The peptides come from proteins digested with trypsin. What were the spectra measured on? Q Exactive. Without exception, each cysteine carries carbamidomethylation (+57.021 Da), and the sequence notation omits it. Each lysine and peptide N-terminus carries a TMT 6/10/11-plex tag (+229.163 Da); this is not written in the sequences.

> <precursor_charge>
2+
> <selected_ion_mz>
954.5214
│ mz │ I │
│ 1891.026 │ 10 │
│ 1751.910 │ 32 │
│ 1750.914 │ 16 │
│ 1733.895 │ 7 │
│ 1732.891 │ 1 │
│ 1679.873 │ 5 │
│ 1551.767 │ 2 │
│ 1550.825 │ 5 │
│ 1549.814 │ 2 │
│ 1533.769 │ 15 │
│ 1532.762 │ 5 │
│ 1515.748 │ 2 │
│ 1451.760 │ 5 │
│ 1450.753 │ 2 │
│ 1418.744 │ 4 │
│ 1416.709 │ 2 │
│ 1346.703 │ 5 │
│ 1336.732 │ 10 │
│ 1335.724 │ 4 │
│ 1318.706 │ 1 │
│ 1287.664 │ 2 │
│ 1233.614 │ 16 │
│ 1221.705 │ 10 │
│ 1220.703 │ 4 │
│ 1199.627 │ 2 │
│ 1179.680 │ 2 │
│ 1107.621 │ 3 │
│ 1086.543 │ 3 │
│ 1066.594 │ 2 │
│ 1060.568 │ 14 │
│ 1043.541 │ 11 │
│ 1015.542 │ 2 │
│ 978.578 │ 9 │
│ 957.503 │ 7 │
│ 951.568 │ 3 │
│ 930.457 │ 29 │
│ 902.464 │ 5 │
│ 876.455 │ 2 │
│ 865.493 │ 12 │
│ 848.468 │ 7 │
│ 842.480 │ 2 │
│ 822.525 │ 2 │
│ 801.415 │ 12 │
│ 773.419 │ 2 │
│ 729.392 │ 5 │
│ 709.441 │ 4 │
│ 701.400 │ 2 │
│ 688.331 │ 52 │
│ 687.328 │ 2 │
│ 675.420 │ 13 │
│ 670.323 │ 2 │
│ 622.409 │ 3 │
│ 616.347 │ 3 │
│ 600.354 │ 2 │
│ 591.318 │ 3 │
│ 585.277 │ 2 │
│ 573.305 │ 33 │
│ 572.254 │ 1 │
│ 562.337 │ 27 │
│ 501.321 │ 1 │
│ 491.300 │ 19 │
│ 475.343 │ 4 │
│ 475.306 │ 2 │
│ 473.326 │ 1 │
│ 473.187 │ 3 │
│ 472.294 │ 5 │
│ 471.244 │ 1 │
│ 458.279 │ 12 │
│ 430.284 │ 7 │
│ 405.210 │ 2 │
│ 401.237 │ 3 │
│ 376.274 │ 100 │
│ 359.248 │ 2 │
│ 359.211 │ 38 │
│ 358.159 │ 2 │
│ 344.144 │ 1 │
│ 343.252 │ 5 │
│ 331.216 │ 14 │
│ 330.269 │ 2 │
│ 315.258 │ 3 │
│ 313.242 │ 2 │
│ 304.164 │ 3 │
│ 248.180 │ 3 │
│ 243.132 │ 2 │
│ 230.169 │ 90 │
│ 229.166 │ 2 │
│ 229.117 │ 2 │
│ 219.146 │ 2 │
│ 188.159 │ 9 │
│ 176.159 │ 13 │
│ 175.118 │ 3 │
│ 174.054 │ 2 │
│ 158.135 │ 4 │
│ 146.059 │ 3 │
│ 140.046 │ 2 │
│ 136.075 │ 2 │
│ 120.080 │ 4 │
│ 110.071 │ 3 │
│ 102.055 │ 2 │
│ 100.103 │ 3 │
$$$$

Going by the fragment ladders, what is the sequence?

With m/z 954.5214 and charge 2+, the precursor has a neutral mass of 1907.028 Da.

y ladder from the C-terminus, baseline water + proton = 19.018:
y1 376.274: +357.256 = K(+229.16)
y2 491.300: +115.026 = D
y3 562.337: +71.037 = A
y4 675.420: +113.083 = L/I
y5 865.493: +190.073 = W(+3.99)
y6 978.578: +113.085 = L/I
y7 1107.621: +129.043 = E
y8 1220.703: +113.082 = L/I
y9 1335.724: +115.021 = D
y10 1450.753: +115.029 = D
y11 1549.814: +99.061 = V
What remains between the final y ion and the whole peptide (MH+)? 358.22 = E with the terminal +229.16

b series, N-terminal residue first, counted from a proton (1.007):
b1 359.211: +358.204 = E with the terminal +229.16
b2 458.279: +99.068 = V
b3 573.305: +115.026 = D
b4 688.331: +115.026 = D
b5 801.415: +113.084 = L/I
b6 930.457: +129.042 = E
b7 1043.541: +113.084 = L/I
b8 1233.614: +190.073 = W(+3.99)
b9 1346.703: +113.089 = L/I
b11 1532.762: +186.059 = a gap that may be A + D, or E + G (this step gives no order)
Remainder from the last b ion to MH+ minus water: 357.26 = K(+229.16)

EVDDLELW(+3.99)IADK is the matched peptide, and its calculated mass is 1907.029 Da. The masses do not tell L from I, so that choice is not read from the ladders.

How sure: fairly high
Annotation: E immonium = 102.055 | int. DL = 229.117 | intact tag = 230.169 | int. LE = 243.132 | int. LW(+3.99) = 304.164 | a1 = 331.216 | int. DDL = 344.144 | int. DLE = 358.159 | b1 = 359.211 | y1-NH3 = 359.248 | y1 = 376.274 | a2 = 430.284 | b2 = 458.279 | int. DLEL = 471.244 | int. DDLE = 473.187 | y2 = 491.300 | y3 = 562.337 | b3 = 573.305 | b4-H2O = 670.323 | y4 = 675.420 | b4 = 688.331 | a5 = 773.419 | b5 = 801.415 | y5-NH3 = 848.468 | y5 = 865.493 | a6 = 902.464 | b6 = 930.457 | y6 = 978.578 | a7 = 1015.542 | b7 = 1043.541 | y7 = 1107.621 | y8 = 1220.703 | b8 = 1233.614 | y9-NH3 = 1318.706 | y9 = 1335.724 | b9 = 1346.703 | y10 = 1450.753 | b11 = 1532.762 | y11 = 1549.814